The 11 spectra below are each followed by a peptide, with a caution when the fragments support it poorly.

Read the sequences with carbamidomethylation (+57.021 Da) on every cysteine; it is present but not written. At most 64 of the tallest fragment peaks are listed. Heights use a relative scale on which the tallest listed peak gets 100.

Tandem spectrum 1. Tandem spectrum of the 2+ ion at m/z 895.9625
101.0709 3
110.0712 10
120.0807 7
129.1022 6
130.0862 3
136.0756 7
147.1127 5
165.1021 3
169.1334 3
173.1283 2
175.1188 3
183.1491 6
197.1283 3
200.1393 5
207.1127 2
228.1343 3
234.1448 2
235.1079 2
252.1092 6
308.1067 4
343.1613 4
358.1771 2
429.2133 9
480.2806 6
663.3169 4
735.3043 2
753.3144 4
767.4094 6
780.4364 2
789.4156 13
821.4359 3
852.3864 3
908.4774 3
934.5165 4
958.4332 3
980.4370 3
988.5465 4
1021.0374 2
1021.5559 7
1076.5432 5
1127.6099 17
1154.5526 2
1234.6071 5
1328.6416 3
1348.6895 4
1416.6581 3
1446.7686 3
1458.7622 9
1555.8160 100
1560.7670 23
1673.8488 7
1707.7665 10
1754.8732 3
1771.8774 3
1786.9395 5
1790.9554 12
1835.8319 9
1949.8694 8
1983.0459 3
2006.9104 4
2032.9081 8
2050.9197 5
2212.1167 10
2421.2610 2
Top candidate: AYPPYAPQLPPDYGLK as its M+1 isotope
ID confidence: probable, 90%
PTMs: none; Matched intensity: 43%
Labelled peaks: 1555.8160 -> y14+; 1127.6099 -> y10+; 789.4156 -> y7+; 1458.7622 -> y13+; 429.2133 -> b4+; 136.0756 -> immonium Y; 480.2806 -> y4+; 129.1022 -> y1-H2O+; 147.1127 -> y1+; 663.3169 -> b6+; 130.0862 -> y1-NH3+; 101.0709 -> immonium Q; 207.1127 -> a2+; 235.1079 -> b2+; 358.1771 -> YPP internal

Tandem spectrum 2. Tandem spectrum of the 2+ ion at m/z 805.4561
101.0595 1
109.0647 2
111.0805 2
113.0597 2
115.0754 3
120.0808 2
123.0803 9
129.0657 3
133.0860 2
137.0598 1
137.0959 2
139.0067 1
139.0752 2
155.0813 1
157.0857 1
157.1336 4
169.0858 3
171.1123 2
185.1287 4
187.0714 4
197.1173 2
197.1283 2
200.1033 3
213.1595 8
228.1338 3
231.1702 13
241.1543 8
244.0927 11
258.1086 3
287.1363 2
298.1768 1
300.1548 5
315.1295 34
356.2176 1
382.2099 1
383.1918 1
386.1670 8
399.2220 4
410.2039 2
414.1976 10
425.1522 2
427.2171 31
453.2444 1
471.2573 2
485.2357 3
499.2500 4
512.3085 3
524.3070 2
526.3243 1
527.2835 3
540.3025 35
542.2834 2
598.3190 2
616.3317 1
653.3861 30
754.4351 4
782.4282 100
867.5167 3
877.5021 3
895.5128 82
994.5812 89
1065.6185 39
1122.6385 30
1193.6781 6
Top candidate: (+26)-ITGEILEIVAGADALV
ID confidence: probable, 90%
PTMs: an acetaldehyde adduct on the N-terminus; Matched intensity: 88%
Labelled peaks: 782.4282 -> b7+; 994.5812 -> b9+; 895.5128 -> b8+; 1065.6185 -> b10+; 540.3025 -> b5+; 315.1295 -> AGAD internal; 427.2171 -> b4+; 653.3861 -> b6+; 1122.6385 -> b11+; 231.1702 -> y2+; 244.0927 -> GAD internal; 241.1543 -> b2+; 213.1595 -> a2+; 1193.6781 -> b12+; 300.1548 -> GEI internal; 185.1287 -> AL internal; 399.2220 -> y4-H2O+; 157.1336 -> AL-CO internal; 187.0714 -> GE internal; 754.4351 -> a7+; 258.1086 -> ADA internal; 129.0657 -> AG internal; 228.1338 -> VAG internal; 512.3085 -> a5+; 867.5167 -> a8+; 527.2835 -> y6-H2O+; 200.1033 -> AGA internal; 877.5021 -> b8-H2O+; 598.3190 -> y7-H2O+; 171.1123 -> VA internal; 616.3317 -> y7+; 356.2176 -> EIL internal; 298.1768 -> b3+

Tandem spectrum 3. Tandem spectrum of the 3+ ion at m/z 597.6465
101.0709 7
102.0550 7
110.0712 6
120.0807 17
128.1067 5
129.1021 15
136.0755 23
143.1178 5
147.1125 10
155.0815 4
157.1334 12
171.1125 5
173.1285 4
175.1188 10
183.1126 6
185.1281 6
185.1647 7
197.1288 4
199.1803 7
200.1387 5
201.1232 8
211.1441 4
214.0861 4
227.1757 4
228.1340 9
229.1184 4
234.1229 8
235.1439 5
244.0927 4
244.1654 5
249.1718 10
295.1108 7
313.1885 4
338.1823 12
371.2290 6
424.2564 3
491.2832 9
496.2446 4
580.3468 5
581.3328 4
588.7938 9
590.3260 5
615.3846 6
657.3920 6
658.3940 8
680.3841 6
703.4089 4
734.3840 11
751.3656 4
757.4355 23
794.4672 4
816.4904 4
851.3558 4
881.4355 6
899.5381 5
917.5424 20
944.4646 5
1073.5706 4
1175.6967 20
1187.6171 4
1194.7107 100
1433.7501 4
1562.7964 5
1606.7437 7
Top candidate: LNEFVNPNKPIADYR as its M+1 isotope
ID confidence: likely, 75%
Labelled peaks: 136.0755 -> immonium Y; 120.0807 -> immonium F; 338.1823 -> y2+; 734.3840 -> y6+; 175.1188 -> y1+; 228.1340 -> b2+; 102.0550 -> immonium E; 1562.7964 -> y13+; 200.1387 -> a2+; 1073.5706 -> y9+; 1187.6171 -> y10+; 1433.7501 -> y12+

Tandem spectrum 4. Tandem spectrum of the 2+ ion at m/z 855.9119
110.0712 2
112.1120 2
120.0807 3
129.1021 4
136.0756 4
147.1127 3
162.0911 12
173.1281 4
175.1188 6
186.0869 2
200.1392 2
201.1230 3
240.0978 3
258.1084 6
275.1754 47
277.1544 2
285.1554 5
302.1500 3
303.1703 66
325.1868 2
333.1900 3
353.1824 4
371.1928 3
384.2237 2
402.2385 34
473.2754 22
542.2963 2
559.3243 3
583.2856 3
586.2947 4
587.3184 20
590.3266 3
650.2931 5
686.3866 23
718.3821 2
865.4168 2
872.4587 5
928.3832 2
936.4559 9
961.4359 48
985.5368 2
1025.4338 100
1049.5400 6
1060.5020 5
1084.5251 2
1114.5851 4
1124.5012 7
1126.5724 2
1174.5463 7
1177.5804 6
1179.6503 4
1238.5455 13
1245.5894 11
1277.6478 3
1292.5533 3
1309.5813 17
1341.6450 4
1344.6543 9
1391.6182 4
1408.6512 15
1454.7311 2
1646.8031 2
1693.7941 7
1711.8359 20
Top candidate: (+26)-IYVANVPYDM(ox)QAER
ID confidence: probable, 85%
PTMs: an acetaldehyde adduct on the N-terminus and oxidation on M10; Matched intensity: 77%
Labelled peaks: 1025.4338 -> y8+; 303.1703 -> b2+; 961.4359 -> y8-CH4SO+; 275.1754 -> a2+; 402.2385 -> b3+; 686.3866 -> b6+; 473.2754 -> b4+; 587.3184 -> b5+; 1309.5813 -> y11+; 1408.6512 -> y12+; 1238.5455 -> y10+; 1245.5894 -> y11-CH4SO+; 1344.6543 -> y12-CH4SO+; 1174.5463 -> y10-CH4SO+; 1124.5012 -> y9+; 175.1188 -> y1+; 1060.5020 -> y9-CH4SO+; 285.1554 -> VAN internal; 650.2931 -> y5+; 136.0756 -> immonium Y; 1391.6182 -> y12-NH3+; 586.2947 -> y5-CH4SO+; 1292.5533 -> y11-NH3+; 559.3243 -> a5+; 384.2237 -> b3-H2O+; 928.3832 -> y7+; 186.0869 -> AN internal; 112.1120 -> a1+

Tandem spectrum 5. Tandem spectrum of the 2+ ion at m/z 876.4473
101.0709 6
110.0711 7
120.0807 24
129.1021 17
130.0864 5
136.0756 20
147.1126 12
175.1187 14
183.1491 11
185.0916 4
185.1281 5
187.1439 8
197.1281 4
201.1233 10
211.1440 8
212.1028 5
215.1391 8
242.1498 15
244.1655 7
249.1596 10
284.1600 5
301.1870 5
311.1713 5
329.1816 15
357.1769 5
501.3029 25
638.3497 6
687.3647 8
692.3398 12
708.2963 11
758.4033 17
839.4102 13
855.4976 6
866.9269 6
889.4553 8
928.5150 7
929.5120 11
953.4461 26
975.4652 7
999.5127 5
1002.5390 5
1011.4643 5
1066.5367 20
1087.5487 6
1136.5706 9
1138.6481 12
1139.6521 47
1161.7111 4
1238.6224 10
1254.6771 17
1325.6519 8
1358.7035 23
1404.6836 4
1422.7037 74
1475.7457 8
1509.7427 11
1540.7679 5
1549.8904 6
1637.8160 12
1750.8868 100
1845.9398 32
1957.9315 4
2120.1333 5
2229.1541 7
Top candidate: GALSPSTAINFAM(ox)DIAR as its M+1 isotope
ID confidence: confident, 99%
PTMs: oxidation on M13; Matched intensity: 48%
Labelled peaks: 1750.8868 -> prec+; 1422.7037 -> y13+; 953.4461 -> y8+; 120.0807 -> immonium F; 1358.7035 -> y13-CH4SO+; 1066.5367 -> y9+; 242.1498 -> b3+; 329.1816 -> b4+; 175.1187 -> y1+; 839.4102 -> y7+; 692.3398 -> y6+; 1509.7427 -> y14+; 1238.6224 -> y11+; 889.4553 -> y8-CH4SO+; 1325.6519 -> y12+; 101.0709 -> a2+; 1002.5390 -> y9-CH4SO+; 301.1870 -> a4+; 357.1769 -> PSTA internal; 311.1713 -> b4-H2O+; 1404.6836 -> y13-H2O+

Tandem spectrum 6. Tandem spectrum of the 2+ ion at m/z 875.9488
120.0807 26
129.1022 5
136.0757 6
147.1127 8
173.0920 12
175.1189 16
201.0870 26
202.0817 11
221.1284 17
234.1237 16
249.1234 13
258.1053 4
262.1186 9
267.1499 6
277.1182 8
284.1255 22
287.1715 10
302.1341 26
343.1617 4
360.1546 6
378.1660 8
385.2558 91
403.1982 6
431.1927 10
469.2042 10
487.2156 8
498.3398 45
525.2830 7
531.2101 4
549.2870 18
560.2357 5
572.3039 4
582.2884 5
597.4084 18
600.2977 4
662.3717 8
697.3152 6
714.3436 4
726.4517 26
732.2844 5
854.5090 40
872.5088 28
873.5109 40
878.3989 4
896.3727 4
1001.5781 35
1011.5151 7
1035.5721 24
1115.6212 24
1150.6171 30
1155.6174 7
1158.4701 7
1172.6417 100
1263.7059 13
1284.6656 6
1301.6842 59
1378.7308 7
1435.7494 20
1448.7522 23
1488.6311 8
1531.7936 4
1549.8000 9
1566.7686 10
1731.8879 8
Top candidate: AETFEGNFQEVLPLR as its M+1 isotope
ID confidence: confident, 99%
PTMs: none; Matched intensity: 68%
Labelled peaks: 1172.6417 -> y10+; 385.2558 -> y3+; 1301.6842 -> y11+; 498.3398 -> y4+; 854.5090 -> y7+; 1001.5781 -> y8+; 201.0870 -> b2+; 120.0807 -> immonium F; 726.4517 -> y6+; 302.1341 -> b3+; 1115.6212 -> y9+; 1448.7522 -> y12+; 284.1255 -> b3-H2O+; 597.4084 -> y5+; 221.1284 -> TF-CO internal; 175.1189 -> y1+; 234.1237 -> NF-CO internal; 249.1234 -> TF internal; 173.0920 -> a2+; 431.1927 -> b4-H2O+; 1549.8000 -> y13+; 262.1186 -> NF internal; 277.1182 -> FE internal; 378.1660 -> ETF internal; 1155.6174 -> y10-NH3+; 1284.6656 -> y11-NH3+; 360.1546 -> ETF-H2O internal; 560.2357 -> b5-H2O+; 732.2844 -> b7-NH3+; 896.3727 -> b8+; 1531.7936 -> y13-H2O+

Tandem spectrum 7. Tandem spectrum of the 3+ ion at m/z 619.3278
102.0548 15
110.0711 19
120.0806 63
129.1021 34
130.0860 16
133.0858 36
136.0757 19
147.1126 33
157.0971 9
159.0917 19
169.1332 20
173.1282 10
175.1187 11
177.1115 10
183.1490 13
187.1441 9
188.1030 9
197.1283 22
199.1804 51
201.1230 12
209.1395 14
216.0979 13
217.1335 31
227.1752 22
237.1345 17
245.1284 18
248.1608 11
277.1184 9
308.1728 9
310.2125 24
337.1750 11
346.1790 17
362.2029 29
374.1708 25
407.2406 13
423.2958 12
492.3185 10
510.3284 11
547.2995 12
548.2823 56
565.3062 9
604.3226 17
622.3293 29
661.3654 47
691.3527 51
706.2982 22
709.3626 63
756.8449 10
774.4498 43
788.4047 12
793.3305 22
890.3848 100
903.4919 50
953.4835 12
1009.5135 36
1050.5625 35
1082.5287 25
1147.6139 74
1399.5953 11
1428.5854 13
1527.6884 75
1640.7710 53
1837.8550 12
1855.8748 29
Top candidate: no reliable match

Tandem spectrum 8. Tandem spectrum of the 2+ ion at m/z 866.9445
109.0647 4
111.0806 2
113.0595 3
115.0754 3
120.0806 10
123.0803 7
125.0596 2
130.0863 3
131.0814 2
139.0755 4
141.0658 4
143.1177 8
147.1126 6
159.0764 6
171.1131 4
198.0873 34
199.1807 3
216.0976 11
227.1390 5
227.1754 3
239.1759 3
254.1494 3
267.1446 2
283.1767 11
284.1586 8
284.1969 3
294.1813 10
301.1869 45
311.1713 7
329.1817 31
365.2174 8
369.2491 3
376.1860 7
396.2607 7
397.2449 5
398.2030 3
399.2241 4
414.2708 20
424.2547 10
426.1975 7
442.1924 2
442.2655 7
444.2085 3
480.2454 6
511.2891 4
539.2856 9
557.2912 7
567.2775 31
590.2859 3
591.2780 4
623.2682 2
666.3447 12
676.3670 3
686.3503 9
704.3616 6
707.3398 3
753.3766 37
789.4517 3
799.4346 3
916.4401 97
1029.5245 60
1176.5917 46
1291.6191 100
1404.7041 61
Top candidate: GTGLLDFIYSVSDAFK
ID confidence: likely, 75%
Labelled peaks: 1291.6191 -> y11+; 916.4401 -> y8+; 1404.7041 -> y12+; 1029.5245 -> y9+; 1176.5917 -> y10+; 301.1869 -> a4+; 753.3766 -> y7+; 198.0873 -> b3-H2O+; 329.1817 -> b4+; 567.2775 -> y5+; 414.2708 -> a5+; 666.3447 -> y6+; 216.0976 -> b3+; 424.2547 -> b5-H2O+; 294.1813 -> y2+; 120.0806 -> immonium F; 686.3503 -> b7-H2O+; 539.2856 -> b6-H2O+; 365.2174 -> y3+; 143.1177 -> GL-CO internal; 442.2655 -> b5+; 311.1713 -> b4-H2O+; 557.2912 -> b6+; 376.1860 -> LDF internal; 159.0764 -> b2+; 147.1126 -> y1+; 480.2454 -> y4+; 704.3616 -> b7+; 141.0658 -> b2-H2O+; 399.2241 -> GLLD internal; 171.1131 -> GL internal; 676.3670 -> a7+; 799.4346 -> b8-H2O+; 284.1969 -> GLL internal; 227.1754 -> LL internal; 130.0863 -> y1-NH3+; 199.1807 -> LL-CO internal; 131.0814 -> a2+

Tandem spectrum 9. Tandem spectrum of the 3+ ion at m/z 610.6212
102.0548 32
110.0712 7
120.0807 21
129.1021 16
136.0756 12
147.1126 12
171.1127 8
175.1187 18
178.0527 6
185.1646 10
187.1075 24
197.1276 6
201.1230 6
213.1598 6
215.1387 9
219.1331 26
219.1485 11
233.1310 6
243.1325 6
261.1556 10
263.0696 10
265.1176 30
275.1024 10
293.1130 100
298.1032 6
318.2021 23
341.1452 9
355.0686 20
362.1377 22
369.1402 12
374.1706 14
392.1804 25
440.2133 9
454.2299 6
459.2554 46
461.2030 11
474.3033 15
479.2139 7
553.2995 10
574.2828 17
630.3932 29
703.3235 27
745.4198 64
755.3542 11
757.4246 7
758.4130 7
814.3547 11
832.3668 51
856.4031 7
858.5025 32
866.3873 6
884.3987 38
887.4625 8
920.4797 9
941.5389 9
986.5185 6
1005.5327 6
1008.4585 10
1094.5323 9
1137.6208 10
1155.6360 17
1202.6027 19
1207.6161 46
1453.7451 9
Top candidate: LPQDVSDEIEEDPTGGK as its M+1 isotope
ID confidence: confident, 99%
PTMs: none; Matched intensity: 31%
Labelled peaks: 832.3668 -> y8+; 459.2554 -> y5+; 884.3987 -> b8+; 102.0548 -> immonium E; 703.3235 -> y7+; 187.1075 -> y2-NH3+; 574.2828 -> y6+; 129.1021 -> y1-H2O+; 147.1126 -> y1+; 755.3542 -> b7+; 814.3547 -> y8-H2O+; 261.1556 -> y3+; 553.2995 -> b5+; 440.2133 -> PQDV internal; 341.1452 -> PQD internal; 856.4031 -> a8+; 454.2299 -> b4+; 866.3873 -> b8-H2O+

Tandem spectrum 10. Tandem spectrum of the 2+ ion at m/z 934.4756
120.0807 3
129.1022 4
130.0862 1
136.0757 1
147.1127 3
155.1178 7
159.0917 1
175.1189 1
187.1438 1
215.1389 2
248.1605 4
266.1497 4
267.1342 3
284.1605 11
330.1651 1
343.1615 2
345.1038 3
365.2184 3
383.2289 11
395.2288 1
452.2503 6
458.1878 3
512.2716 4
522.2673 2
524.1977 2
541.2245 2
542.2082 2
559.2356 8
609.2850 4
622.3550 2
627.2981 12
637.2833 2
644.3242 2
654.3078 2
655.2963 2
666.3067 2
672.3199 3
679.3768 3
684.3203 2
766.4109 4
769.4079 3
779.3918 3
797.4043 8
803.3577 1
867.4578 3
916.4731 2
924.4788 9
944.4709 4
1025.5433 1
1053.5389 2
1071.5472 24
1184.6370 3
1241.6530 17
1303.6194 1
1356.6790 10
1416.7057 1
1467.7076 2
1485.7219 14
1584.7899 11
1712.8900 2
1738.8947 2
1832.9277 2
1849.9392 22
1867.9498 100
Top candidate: (+26)-EKVEDGIFGTSGGIGFTK
ID confidence: probable, 90%
PTMs: an acetaldehyde adduct on the N-terminus; Matched intensity: 79%
Labelled peaks: 1867.9498 -> prec+; 1071.5472 -> y11+; 1241.6530 -> y13+; 1485.7219 -> y15+; 627.2981 -> b5+; 284.1605 -> b2+; 383.2289 -> b3+; 1584.7899 -> y16+; 1356.6790 -> y14+; 924.4788 -> y10+; 797.4043 -> b7+; 452.2503 -> y4+; 944.4709 -> b8+; 766.4109 -> y8+; 512.2716 -> b4+; 129.1022 -> y1-H2O+; 266.1497 -> b2-H2O+; 609.2850 -> b5-H2O+; 248.1605 -> y2+; 769.4079 -> a7+; 1184.6370 -> y12+; 267.1342 -> b2-NH3+; 147.1127 -> y1+; 679.3768 -> y7+; 365.2184 -> b3-H2O+; 867.4578 -> y9+; 779.3918 -> b7-H2O+; 120.0807 -> immonium F; 684.3203 -> b6+; 622.3550 -> y6+; 666.3067 -> b6-H2O+; 1053.5389 -> y11-H2O+; 916.4731 -> a8+; 1467.7076 -> y15-H2O+; 1712.8900 -> y17+; 395.2288 -> y3+; 1303.6194 -> b13+; 1416.7057 -> b14+; 130.0862 -> y1-NH3+

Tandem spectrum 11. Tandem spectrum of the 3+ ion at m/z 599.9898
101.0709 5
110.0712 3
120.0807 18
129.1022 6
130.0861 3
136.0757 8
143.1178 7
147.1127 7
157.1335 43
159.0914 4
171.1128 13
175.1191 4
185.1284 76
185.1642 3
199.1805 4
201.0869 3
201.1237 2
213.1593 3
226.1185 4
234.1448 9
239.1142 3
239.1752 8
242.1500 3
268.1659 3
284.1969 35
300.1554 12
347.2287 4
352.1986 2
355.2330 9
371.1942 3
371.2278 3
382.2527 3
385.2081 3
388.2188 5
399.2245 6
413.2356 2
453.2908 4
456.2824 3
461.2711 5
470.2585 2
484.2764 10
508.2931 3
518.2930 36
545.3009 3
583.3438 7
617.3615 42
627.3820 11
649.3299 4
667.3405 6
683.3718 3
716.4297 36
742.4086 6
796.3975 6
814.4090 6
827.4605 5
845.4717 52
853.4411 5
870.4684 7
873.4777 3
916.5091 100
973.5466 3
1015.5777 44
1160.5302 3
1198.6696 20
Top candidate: THLVDTFIQDPVNGLK as its M+1 isotope
ID confidence: probable, 90%
PTMs: none; Matched intensity: 13%
Labelled peaks: 120.0807 -> immonium F; 627.3820 -> y6+; 870.4684 -> y8+; 147.1127 -> y1+; 814.4090 -> b7+; 796.3975 -> b7-H2O+; 667.3405 -> b6+; 129.1022 -> y1-H2O+; 742.4086 -> y7+; 101.0709 -> immonium Q; 853.4411 -> y8-NH3+; 649.3299 -> b6-H2O+; 110.0712 -> immonium H; 239.1142 -> b2+; 130.0861 -> y1-NH3+; 352.1986 -> b3+

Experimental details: The sample comes from Nicotiana benthamiana. enzyme=trypsin. Note that fragments of known charge are reported as if singly charged.